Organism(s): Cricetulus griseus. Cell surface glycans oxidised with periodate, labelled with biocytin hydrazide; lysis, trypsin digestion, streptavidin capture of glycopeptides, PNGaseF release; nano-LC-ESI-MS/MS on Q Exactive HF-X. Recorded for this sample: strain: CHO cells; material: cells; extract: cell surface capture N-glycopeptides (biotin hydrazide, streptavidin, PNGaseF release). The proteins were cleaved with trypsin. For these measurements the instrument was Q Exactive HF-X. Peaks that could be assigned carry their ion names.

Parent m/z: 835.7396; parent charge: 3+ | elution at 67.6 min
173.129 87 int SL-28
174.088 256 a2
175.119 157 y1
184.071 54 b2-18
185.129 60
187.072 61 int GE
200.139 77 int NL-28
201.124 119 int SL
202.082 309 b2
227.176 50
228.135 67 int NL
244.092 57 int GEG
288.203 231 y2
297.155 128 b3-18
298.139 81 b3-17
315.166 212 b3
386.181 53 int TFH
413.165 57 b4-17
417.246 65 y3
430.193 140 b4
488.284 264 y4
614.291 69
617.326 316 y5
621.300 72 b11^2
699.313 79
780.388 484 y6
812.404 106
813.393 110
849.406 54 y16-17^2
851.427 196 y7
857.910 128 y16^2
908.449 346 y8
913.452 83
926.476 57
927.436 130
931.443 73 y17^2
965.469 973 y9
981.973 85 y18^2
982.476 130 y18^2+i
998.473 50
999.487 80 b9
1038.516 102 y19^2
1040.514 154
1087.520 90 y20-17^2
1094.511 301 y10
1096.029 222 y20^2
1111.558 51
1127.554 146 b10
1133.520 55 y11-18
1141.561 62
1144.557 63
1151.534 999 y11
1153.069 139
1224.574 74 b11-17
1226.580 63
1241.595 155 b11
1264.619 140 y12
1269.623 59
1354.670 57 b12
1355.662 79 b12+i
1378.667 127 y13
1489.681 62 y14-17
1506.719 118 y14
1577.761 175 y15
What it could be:
  NSLN[Deamidated]LTFHAQNLGEGGAYEAELR: firm, 99%
Modified residues: deamidation on N4
Molecular formula: C108H165N31O38
Share of listed intensity explained: 86%
Cleavages seen: 21 of 22
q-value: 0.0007